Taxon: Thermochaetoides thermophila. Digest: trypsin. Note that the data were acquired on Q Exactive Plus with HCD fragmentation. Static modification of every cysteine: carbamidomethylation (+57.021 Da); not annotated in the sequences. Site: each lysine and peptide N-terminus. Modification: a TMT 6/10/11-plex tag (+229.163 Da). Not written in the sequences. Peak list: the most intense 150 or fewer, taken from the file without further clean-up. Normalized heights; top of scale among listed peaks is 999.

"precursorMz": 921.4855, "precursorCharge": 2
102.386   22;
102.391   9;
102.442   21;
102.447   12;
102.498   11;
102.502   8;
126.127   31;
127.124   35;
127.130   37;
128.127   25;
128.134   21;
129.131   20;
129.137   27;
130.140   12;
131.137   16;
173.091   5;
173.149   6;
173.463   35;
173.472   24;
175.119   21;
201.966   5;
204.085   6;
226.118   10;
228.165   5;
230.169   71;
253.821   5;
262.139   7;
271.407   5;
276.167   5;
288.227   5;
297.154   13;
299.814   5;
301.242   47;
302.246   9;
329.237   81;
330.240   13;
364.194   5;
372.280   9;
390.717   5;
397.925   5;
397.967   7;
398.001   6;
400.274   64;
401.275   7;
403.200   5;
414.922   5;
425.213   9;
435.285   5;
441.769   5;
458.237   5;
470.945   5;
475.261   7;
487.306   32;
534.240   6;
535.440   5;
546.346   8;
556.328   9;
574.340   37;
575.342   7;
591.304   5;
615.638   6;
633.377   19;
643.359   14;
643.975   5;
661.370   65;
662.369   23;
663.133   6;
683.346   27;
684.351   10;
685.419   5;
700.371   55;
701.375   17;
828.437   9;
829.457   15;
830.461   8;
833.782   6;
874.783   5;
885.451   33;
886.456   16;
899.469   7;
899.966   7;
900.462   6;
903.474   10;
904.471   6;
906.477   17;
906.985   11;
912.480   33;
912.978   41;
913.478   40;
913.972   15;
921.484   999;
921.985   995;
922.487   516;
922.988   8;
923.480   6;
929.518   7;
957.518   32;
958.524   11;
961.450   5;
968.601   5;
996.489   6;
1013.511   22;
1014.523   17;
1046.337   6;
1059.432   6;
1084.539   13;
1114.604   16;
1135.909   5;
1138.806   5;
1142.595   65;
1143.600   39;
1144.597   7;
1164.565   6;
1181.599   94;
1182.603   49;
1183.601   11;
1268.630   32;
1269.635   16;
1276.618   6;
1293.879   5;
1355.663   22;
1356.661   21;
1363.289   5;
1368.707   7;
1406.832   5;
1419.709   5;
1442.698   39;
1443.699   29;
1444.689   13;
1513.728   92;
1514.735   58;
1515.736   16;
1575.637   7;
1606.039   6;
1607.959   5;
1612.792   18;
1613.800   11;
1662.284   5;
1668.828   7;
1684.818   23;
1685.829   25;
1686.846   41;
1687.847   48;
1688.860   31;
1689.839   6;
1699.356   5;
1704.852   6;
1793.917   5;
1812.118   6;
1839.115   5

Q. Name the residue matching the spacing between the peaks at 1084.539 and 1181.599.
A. The gap comes to 97.060. The residue that fits is proline (P), residue mass 97.053.

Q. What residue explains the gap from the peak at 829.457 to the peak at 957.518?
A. That is a gap of 128.061, so it matches glutamine (Q) (residue mass 128.059).

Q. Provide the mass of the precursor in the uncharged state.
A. The neutral mass is 1840.956 Da, from (m/z − 1.00728) × 2.

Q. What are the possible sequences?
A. VASSSPAQGQPQAQTR - near certain

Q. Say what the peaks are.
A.
tag reporter 126.127
tag reporter 127.124
tag reporter 127.130
tag reporter 128.127
tag reporter 128.134
tag reporter 129.131
tag reporter 129.137
tag reporter 130.140
tag reporter 131.137
y(1) 175.119
internal-QP 226.118
cleaved tag 230.169
y(2) 276.167
internal-PAQ 297.154
a(1) 301.242
a(1)+i 302.246
b(1) 329.237
b(1)+i 330.240
a(2) 372.280
b(2) 400.274
b(2)+i 401.275
internal-QPQA 425.213
y(4)-NH3 458.237
y(4) 475.261
b(3) 487.306
a(4) 546.346
b(4)-H2O 556.328
b(4) 574.340
b(4)+i 575.342
y(11)^2 591.304
a(5) 633.377
b(5)-H2O 643.359
b(5) 661.370
b(5)+i 662.369
y(6)-NH3 683.346
y(6)-NH3+i 684.351
y(6) 700.371
y(6)+i 701.375
y(7) 828.437
b(7) 829.457
b(7)+i 830.461
y(8) 885.451
y(8)+i 886.456
p-H2O^2 912.480
p-NH3^2 912.978
p-NH3^2+i 913.478
p-NH3^2+2i 913.972
p^2 921.484
p^2+i 921.985
p^2+2i 922.487
p^2+3i 922.988
a(8) 929.518
b(8) 957.518
b(8)+i 958.524
y(9)-NH3 996.489
y(9) 1013.511
y(9)+i 1014.523
y(10) 1084.539
a(10) 1114.604
b(10) 1142.595
b(10)+i 1143.600
b(10)+2i 1144.597
y(11)-NH3 1164.565
y(11) 1181.599
y(11)+i 1182.603
y(11)+2i 1183.601
y(12) 1268.630
y(12)+i 1269.635
y(13) 1355.663
y(13)+i 1356.661
y(14) 1442.698
y(14)+i 1443.699
y(15) 1513.728
y(15)+i 1514.735
y(15)+2i 1515.736